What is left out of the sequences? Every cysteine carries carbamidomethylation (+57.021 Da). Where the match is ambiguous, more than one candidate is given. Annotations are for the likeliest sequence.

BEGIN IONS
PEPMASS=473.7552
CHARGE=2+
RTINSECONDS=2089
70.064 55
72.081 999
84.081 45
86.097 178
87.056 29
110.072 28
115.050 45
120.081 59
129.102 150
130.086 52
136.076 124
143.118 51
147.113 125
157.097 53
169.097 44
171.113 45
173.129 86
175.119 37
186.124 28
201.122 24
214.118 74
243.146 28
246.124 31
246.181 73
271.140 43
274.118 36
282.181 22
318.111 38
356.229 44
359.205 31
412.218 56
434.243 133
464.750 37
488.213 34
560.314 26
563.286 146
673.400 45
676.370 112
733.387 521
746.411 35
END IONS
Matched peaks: 147.11 y1, 246.18 y2, 434.24 y4, 563.29 y5, 676.37 y6, 733.39 y7, 115.05 b2, 214.12 b3, 271.14 b4, 129.10 y1-H2O, 130.09 y1-NH3, 87.06 a2, 186.12 a3, 243.15 a4, 464.75 prec-H2O++, 143.12 int GL-CO, 157.10 int GV, 171.11 int GL, 318.11 int EGM, 72.08 imm V, 84.08 imm K-NH3, 86.10 imm L/I
Sequences that fit: {"GGVGLEGMVK": 0.99}
Molecular formula: C40H71N11O13S
Monoisotopic mass: 945.4954 Da
Bond coverage: 7 of 9
Protein match: S-(Hydroxymethyl)glutathione dehydrogenase (SMACR_00118, A0A8S8ZQR7)
Location: 245-254
Taxon: Sordaria macrospora
Order not fixed by the main ion series: G7-M8

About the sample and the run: Sample origin: Sordaria macrospora. Recorded for this sample: strain: R19027 (wild type); genotype: wild type; genome: PRJNA391581; material: mycelium; time: 7 days; medium: BMM liquid medium; method: trypsin digestion, pH 8. Peptides were generated by digestion with trypsin.